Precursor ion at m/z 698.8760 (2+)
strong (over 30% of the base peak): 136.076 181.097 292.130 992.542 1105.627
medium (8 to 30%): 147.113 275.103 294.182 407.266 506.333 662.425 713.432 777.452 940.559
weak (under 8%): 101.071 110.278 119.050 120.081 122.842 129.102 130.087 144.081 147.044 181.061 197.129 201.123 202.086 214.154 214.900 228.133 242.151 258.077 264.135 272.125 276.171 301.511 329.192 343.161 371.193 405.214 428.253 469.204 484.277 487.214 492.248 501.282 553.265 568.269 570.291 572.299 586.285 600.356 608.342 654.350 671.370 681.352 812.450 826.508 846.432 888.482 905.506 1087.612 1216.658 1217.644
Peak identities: imm. Y = 136.076, b2 = 292.130, y10 = 1105.627, y9 = 992.542, b2-NH3 = 275.103, y6 = 662.425, y2 = 294.182, y3 = 407.266, y4 = 506.333, y7 = 777.452, y1 = 147.113, b3 = 405.214, y8 = 905.506, y11-H2O++ = 608.342, y8-NH3 = 888.482, a2 = 264.135, y1-NH3 = 130.087, y11-NH3 = 1216.658, y1-H2O = 129.102, int(DGV) = 272.125, int(DGVV) = 371.193, y10-H2O = 1087.612, int(QL-CO) = 214.154, int(LS) = 201.123, int(QL) = 242.151, imm. Q = 101.071, imm. F = 120.081, y2-H2O = 276.171, b4 = 492.248
Suggested sequence: YQLSQDGVVLFK, firm
Elemental formula: C65H101N15O19 | Calculated monoisotopic mass: 1395.7398 Da | Error: -1.7 ppm | Intensity explained: 72% | Source protein: Protein disulfide-isomerase (P4HB, P09102) | Position in protein: 201-212 | Organism: Gallus gallus | Stretches of unproven order: Y1-Q2, G7-V8

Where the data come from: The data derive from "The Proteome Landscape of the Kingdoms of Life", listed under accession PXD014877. Recorded for this sample: organism: Gallus gallus; fraction: high-pH fraction 7. Proteins were subjected to digestion with trypsin. MS/MS on Q Exactive, fragmentation by HCD.